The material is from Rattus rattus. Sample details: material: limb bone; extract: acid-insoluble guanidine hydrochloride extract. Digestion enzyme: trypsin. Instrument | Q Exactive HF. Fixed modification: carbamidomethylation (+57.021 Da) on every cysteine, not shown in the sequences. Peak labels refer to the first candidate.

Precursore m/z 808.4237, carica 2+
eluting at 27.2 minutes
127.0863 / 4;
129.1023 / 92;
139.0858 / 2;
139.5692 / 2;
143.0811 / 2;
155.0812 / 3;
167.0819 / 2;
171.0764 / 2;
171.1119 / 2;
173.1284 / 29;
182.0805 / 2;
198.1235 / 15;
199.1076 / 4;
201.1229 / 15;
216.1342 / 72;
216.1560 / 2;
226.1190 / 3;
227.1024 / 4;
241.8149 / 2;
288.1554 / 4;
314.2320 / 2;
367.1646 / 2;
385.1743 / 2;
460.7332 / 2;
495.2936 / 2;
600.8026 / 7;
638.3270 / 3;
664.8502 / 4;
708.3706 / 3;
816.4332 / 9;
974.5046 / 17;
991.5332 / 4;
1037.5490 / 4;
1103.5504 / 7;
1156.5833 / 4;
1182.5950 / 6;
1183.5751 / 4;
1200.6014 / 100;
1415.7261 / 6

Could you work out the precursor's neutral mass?
1614.833 Da, calculated as (m/z − 1.00728) × 2.

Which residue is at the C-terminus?
Tyrosine, i.e. Y.

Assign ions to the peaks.
182.08 [y1]; 816.43 [y7]; 974.50 [y9]; 1103.55 [y10]; 1200.60 [y11]; 600.80 [y11²⁺]; 664.85 [y12²⁺]; 1415.73 [y13]; 708.37 [y13²⁺]; 201.12 [b2]; 288.16 [b3]; 1182.60 [y11-H2O]; 1183.58 [y11-NH3]; 495.29 [b5-H2O]; 173.13 [a2]; 127.09 [internal GP-CO]; 155.08 [internal GP]; 171.11 [internal TP-CO]; 198.12 [internal PQ-CO]; 199.11 [internal TP]; 216.13 [internal SK]; 226.12 [internal PQ]; 227.10 [internal PE]; 385.17 [internal PEGT]; 638.33 [internal PEGTPR]

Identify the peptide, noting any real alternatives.
SISKPEGTPRGPQVY
Assignment confidence: very strong, 99%